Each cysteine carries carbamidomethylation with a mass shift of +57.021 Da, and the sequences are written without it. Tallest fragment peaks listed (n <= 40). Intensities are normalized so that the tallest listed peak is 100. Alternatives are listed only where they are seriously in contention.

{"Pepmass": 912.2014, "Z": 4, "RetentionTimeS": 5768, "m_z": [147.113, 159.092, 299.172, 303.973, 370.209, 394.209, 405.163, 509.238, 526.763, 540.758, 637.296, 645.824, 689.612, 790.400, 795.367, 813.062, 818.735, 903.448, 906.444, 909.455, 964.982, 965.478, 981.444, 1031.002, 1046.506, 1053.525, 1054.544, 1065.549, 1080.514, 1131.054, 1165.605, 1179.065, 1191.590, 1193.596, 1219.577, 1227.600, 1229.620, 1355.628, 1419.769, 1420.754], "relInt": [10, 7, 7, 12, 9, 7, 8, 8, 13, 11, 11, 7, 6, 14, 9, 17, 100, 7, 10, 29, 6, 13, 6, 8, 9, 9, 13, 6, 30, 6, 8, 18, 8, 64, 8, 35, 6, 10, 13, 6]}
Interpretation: LNGSEVGHWVLPPAQDQPLVEANHLLHESDTDK [tentative]
Measured neutral mass: 3644.776 Da
Fragment matches: y1 +K = 147.113; y16++ = 909.455; y18++ +DQ = 1031.002; y21++ +PAQ = 1179.065; y22++ +P = 1227.600; y22+++ = 818.735; b17-NH3++ = 906.444; int PPAQ = 394.209; int PPAQD = 509.238; int PPAQDQ = 637.296; immonium W = 159.092

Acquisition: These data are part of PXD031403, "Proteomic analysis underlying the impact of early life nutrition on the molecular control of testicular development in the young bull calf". The sample was obtained from Bos taurus. Recorded for this sample: material: testes parenchyma. Cleaved with trypsin. The mass spectrometer used was Q Exactive, with HCD as the fragmentation method.